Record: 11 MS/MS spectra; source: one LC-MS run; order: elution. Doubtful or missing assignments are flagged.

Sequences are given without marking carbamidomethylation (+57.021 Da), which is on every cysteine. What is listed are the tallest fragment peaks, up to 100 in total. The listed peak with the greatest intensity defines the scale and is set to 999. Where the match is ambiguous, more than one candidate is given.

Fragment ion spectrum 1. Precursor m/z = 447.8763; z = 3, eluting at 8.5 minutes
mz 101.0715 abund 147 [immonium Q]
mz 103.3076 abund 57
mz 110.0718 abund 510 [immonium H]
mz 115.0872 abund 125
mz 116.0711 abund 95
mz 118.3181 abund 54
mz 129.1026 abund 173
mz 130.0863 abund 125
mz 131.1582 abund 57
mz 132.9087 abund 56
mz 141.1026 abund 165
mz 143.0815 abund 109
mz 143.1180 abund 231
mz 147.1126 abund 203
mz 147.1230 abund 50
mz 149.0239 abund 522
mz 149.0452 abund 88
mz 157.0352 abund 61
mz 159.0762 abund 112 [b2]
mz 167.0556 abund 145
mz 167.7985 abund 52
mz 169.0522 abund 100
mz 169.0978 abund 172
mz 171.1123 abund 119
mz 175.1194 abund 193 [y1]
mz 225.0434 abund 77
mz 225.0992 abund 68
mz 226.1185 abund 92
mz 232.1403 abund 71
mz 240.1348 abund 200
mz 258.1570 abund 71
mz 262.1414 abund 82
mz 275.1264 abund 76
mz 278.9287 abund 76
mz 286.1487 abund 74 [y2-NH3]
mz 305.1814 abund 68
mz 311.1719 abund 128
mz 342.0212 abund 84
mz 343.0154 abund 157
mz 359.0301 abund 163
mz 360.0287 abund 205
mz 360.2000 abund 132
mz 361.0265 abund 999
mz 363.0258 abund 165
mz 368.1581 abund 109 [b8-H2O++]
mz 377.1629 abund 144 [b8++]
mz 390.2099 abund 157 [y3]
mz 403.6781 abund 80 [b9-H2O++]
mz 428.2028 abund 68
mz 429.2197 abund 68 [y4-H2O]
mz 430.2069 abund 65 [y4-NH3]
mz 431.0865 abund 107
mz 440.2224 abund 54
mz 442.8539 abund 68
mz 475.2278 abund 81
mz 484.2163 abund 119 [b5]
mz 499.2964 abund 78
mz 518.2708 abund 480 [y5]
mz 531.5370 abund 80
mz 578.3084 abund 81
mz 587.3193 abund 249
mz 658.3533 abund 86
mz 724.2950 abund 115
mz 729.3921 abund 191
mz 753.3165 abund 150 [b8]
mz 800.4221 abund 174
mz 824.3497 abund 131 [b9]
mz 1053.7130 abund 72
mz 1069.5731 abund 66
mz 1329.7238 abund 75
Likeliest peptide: TGTHSPGDAAGSQR [0.85]
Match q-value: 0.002
Protein: Cytochrome c oxidase subunit 4 isoform 2, mitochondrial (Cox4i2, Q91W29)
Observed mass: 1340.607 Da

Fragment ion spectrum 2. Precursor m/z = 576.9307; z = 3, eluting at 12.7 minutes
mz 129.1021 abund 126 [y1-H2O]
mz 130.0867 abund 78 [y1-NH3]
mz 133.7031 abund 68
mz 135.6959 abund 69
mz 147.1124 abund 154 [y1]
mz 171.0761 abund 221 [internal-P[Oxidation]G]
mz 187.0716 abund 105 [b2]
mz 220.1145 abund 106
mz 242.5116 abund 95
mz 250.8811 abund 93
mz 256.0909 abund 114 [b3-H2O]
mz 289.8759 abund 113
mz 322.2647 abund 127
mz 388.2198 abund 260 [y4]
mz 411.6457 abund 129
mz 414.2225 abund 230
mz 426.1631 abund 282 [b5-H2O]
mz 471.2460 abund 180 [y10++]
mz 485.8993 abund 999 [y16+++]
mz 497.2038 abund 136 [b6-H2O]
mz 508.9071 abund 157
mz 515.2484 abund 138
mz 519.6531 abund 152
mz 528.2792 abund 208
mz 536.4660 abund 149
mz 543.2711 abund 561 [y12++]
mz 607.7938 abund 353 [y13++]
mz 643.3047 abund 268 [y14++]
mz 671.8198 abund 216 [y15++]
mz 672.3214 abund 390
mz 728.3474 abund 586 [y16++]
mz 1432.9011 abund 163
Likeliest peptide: EGSP[Oxidation]GAEGSPGRDGAP[Oxidation]GAK [0.75]
Observed mass: 1727.770 Da

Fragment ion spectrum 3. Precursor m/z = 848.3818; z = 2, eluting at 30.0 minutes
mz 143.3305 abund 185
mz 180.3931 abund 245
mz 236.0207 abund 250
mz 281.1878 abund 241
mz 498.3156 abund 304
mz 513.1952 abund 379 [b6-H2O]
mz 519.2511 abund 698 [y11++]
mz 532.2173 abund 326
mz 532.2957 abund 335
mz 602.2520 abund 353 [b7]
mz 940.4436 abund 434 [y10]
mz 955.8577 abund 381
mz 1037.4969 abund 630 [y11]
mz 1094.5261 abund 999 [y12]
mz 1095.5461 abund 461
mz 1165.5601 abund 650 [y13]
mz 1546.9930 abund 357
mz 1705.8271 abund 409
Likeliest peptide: DGETGAAGPP[Oxidation]GPSGPAGER [0.30]
Observed mass: 1694.749 Da

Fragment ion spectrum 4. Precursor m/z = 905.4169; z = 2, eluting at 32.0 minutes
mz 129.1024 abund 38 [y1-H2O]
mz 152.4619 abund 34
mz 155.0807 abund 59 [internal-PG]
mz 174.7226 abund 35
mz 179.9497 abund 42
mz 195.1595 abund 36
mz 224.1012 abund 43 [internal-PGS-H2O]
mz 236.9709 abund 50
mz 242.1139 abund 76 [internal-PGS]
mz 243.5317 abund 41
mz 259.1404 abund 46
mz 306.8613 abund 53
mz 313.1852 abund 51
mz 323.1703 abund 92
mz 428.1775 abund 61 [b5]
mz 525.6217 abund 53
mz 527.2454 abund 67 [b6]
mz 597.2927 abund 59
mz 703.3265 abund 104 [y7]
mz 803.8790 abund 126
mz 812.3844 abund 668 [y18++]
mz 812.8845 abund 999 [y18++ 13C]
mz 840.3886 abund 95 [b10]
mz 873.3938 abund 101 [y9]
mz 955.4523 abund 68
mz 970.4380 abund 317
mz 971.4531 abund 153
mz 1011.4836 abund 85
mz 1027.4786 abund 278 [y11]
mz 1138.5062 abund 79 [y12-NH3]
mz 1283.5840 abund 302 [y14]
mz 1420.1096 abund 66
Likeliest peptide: GEPGSVGAQGPP[Oxidation]GPSGEEGK [0.40]
Observed mass: 1808.819 Da

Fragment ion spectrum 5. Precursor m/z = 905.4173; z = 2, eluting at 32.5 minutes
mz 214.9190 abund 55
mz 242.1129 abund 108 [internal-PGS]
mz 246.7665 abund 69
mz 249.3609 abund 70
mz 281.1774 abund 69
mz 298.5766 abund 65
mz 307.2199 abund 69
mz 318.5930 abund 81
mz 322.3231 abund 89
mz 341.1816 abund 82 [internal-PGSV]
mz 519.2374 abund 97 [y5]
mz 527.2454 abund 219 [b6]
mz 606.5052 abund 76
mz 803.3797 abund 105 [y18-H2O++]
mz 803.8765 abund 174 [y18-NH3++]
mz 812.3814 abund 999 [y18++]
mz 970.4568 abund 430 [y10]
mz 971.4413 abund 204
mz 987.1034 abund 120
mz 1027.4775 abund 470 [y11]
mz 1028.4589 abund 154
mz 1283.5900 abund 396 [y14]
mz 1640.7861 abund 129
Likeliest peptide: GEPGSVGAQGPP[Oxidation]GPSGEEGK [0.35]
Observed mass: 1808.820 Da

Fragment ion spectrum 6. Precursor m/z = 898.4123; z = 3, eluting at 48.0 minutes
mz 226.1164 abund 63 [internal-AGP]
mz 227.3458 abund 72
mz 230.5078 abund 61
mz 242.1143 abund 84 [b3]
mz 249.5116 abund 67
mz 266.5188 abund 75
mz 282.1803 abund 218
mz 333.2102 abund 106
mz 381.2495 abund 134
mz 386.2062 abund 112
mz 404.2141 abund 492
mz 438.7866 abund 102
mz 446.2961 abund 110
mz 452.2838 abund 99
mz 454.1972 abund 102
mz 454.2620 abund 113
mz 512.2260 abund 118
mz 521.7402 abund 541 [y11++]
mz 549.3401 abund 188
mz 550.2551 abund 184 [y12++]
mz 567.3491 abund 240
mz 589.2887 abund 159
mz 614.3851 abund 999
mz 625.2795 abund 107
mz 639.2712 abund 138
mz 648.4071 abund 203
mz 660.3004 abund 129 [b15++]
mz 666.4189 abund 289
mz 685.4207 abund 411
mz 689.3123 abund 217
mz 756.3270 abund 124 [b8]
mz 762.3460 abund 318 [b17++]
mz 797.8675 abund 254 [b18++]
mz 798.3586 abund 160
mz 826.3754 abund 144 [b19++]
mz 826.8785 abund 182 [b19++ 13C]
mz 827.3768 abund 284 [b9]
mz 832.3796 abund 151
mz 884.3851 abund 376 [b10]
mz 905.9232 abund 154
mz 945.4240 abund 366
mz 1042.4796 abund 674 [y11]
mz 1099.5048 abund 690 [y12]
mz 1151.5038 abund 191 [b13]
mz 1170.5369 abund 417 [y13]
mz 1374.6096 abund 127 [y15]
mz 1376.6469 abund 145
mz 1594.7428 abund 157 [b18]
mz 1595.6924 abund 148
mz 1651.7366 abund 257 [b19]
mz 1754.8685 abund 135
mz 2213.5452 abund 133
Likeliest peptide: GAP[Oxidation]GDRGEAGPP[Oxidation]GPAGFAGP[Oxidation]P[Oxidation]GADGQP[Oxidation]GAK [0.35]
Observed mass: 2692.215 Da

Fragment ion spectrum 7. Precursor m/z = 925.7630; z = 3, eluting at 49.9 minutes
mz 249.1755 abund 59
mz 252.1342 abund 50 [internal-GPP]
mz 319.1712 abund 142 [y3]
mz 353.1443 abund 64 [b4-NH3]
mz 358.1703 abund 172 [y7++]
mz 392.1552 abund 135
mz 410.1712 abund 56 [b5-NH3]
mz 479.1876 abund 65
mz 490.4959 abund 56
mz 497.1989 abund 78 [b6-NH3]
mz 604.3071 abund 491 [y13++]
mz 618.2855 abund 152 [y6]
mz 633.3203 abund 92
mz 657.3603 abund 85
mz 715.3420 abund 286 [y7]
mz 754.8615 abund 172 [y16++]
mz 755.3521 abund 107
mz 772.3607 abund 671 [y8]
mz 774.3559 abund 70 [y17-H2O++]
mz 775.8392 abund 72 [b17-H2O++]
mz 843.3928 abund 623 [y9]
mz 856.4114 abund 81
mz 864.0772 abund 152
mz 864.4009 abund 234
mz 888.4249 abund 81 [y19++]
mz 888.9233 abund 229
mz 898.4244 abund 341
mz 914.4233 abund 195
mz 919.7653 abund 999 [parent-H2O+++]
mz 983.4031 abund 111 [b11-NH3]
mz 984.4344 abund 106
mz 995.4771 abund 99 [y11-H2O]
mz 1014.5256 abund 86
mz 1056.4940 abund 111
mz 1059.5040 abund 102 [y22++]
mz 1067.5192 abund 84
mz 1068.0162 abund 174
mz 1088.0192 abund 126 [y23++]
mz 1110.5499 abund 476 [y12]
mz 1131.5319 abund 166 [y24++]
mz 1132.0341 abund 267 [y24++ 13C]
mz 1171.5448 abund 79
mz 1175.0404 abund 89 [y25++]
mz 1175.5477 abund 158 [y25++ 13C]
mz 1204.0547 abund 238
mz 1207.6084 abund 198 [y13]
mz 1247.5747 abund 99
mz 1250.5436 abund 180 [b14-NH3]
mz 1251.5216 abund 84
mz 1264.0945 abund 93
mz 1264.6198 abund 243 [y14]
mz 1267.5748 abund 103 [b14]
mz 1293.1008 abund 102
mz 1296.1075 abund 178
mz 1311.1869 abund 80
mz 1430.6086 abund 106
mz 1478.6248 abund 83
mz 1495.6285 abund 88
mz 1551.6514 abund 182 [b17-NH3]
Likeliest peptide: QGPSGSSGERGPP[Oxidation]GP[Oxidation]MGPPGLAGPP[Oxidation]GESGR [0.20]; or QGPSGSSGERGPP[Oxidation]GPM[Oxidation]GPPGLAGPP[Oxidation]GESGR [0.15]
Observed mass: 2774.267 Da

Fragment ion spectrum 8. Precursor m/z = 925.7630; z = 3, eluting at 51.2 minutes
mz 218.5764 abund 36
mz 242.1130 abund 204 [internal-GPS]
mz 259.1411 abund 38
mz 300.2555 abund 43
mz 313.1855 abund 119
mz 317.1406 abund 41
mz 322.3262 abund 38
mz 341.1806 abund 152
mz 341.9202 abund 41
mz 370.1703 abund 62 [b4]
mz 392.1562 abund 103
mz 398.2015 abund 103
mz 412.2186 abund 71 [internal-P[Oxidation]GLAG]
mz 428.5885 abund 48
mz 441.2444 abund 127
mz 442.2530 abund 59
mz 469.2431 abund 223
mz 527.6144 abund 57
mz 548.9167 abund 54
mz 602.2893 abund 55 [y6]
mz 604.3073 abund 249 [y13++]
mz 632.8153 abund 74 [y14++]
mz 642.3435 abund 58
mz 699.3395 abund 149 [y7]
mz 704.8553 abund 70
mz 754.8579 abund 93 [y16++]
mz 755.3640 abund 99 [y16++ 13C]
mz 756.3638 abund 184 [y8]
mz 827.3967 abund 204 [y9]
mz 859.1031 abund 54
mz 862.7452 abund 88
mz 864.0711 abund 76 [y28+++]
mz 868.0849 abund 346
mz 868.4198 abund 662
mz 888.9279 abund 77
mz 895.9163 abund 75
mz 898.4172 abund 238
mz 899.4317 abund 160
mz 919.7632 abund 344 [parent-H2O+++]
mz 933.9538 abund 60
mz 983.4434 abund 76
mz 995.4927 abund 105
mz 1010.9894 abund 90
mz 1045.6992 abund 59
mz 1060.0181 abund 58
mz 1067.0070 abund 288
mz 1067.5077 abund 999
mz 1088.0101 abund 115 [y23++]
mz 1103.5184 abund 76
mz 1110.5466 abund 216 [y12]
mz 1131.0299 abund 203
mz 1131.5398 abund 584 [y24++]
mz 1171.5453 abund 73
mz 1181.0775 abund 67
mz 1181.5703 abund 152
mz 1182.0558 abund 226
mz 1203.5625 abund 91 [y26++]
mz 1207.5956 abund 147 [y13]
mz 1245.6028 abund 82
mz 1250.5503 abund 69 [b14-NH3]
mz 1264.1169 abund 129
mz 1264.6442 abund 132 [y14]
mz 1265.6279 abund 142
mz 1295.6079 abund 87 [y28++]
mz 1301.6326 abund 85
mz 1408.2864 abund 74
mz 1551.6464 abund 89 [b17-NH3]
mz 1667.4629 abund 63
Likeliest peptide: QGPSGSSGERGPP[Oxidation]GP[Oxidation]MGPP[Oxidation]GLAGPPGESGR [0.20]; or QGPSGSSGERGPP[Oxidation]GPM[Oxidation]GPP[Oxidation]GLAGPPGESGR [0.15]
Observed mass: 2774.267 Da

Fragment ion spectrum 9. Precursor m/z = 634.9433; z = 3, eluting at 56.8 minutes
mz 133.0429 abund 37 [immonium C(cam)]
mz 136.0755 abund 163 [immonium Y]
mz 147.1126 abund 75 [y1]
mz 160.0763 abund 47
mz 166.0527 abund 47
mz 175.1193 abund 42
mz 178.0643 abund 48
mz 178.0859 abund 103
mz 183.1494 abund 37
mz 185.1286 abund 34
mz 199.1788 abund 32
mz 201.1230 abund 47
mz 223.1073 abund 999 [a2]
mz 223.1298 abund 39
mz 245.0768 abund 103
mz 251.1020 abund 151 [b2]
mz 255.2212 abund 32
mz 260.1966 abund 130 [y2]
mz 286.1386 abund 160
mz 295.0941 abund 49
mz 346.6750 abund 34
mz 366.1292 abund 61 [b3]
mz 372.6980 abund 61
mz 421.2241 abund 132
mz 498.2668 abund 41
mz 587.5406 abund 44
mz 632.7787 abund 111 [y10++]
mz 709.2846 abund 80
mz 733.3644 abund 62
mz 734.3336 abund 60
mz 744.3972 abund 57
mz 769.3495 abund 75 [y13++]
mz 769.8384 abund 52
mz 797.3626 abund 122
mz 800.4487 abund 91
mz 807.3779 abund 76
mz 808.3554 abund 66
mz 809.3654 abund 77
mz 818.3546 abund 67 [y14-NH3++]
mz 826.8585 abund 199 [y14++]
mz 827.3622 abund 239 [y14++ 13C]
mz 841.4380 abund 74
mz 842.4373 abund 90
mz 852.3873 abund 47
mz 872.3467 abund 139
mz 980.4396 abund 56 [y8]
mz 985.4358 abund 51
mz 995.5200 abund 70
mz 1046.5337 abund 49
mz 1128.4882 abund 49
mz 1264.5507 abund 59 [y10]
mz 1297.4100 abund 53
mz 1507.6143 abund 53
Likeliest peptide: SYDATTHFETTCNDIK [0.80]
Observed mass: 1901.808 Da

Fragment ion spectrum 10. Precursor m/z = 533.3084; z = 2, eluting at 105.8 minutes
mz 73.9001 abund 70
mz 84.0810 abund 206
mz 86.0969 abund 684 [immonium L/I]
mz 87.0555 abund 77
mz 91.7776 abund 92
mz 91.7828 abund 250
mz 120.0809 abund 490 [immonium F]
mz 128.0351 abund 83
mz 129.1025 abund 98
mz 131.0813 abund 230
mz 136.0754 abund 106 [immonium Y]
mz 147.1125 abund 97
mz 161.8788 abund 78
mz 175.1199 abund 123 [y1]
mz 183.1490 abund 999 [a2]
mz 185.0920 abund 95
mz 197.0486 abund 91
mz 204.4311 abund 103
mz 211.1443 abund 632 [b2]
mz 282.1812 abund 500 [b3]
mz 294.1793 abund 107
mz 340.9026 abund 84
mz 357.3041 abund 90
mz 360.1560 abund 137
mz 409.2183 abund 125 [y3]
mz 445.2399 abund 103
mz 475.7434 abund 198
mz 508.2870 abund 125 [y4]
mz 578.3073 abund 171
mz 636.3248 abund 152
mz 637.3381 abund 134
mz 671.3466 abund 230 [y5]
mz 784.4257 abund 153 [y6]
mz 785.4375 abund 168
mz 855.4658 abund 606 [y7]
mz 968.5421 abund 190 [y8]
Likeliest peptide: PLALYVFSR [0.99]
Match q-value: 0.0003
Observed mass: 1064.602 Da

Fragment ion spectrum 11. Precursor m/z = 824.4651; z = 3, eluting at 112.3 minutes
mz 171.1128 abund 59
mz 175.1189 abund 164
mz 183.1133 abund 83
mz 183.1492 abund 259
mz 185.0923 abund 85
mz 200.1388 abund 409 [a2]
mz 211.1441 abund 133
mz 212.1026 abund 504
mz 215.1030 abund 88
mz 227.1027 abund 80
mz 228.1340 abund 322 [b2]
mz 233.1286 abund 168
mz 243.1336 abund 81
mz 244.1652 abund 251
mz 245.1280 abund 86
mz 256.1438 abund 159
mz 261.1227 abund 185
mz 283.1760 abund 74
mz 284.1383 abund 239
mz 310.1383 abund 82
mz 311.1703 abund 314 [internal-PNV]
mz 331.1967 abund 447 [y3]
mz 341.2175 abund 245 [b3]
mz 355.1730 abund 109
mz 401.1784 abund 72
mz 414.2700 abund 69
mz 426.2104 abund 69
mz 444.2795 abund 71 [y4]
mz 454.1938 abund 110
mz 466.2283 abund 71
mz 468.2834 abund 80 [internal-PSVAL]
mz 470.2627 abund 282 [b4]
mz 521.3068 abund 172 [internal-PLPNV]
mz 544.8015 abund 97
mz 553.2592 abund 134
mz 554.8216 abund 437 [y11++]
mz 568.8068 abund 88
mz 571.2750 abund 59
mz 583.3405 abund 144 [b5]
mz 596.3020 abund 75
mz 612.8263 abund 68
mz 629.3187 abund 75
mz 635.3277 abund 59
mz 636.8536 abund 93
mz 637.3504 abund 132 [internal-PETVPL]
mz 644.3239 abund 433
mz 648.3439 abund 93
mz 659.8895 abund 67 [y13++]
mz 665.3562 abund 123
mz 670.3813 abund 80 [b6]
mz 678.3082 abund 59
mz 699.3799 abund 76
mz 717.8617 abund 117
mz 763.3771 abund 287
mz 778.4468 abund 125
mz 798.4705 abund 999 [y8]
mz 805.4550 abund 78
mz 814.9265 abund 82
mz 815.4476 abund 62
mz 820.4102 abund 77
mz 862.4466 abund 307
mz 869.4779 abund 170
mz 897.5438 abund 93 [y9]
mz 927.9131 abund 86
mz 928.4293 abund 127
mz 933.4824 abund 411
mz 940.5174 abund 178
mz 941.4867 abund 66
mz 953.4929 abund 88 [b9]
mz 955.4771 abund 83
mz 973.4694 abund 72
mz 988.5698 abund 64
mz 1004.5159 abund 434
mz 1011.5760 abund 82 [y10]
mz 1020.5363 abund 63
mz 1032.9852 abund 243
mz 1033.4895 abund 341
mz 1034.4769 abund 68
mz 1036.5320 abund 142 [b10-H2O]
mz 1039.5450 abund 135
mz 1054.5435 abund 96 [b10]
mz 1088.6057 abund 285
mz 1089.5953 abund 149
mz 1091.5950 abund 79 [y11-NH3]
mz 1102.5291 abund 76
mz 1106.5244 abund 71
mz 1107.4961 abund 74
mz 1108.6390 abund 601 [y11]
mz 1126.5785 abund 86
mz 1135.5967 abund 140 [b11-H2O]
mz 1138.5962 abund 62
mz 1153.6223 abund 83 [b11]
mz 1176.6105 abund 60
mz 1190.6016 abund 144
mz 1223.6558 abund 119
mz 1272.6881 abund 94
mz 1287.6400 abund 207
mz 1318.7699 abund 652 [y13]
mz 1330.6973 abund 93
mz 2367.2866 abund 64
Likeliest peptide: NLLEISGPETVPLPNVPSVALPSK [0.99]
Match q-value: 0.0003
Protein: Charged multivesicular body protein 4b (Chmp4b, Q9D8B3)
Observed mass: 2470.373 Da

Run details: Origin (species): Mus musculus. The sample: material: retina; genotype: Pde6b rd10 homozygous; health: retinitis pigmentosa model; time: postnatal day 38; setting: dark rearing to postnatal day 28, then cyclic light rearing for 9 days; sex: female. The protease here was trypsin. The fragmentation method was HCD, and the measurements were made on Q Exactive.